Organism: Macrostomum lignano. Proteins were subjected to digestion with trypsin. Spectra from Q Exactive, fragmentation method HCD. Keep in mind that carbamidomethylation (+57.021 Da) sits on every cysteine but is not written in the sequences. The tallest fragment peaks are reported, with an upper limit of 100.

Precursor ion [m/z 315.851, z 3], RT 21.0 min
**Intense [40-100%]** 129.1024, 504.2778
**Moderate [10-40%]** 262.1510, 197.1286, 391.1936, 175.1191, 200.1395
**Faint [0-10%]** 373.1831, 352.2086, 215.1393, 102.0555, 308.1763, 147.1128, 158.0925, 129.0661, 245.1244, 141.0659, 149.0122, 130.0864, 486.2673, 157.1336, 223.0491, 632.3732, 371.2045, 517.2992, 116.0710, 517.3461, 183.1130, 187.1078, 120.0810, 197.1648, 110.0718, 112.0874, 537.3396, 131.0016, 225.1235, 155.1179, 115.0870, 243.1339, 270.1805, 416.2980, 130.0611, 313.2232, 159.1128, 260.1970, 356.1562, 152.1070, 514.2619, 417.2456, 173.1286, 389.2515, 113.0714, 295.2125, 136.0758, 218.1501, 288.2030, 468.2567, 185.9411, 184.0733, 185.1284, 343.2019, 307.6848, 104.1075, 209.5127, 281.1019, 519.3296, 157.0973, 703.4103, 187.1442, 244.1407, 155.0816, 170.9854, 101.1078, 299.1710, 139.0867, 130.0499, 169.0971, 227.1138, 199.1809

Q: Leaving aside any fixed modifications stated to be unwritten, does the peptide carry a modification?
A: No.

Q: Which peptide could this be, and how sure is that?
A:
- ELAKLESR - 99%

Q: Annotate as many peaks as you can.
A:
101.1078: K immonium
102.0555: a1+
112.0874: R-NH3 immonium
157.1336: internal-LA-CO
158.0925: y1-NH3+
175.1191: y1+
185.1284: internal-LA
200.1395: internal-AK
215.1393: a2+
225.1235: b2-H2O+
243.1339: b2+
244.1407: y2-H2O+
245.1244: y2-NH3+
262.1510: y2+
307.6848: y5-H2O++
308.1763: y5-NH3++
313.2232: internal-LAK
343.2019: y6-H2O++
352.2086: y6++
373.1831: y3-H2O+
391.1936: y3+
486.2673: y4-H2O+
504.2778: y4+
537.3396: b5-H2O+
632.3732: y5+
703.4103: y6+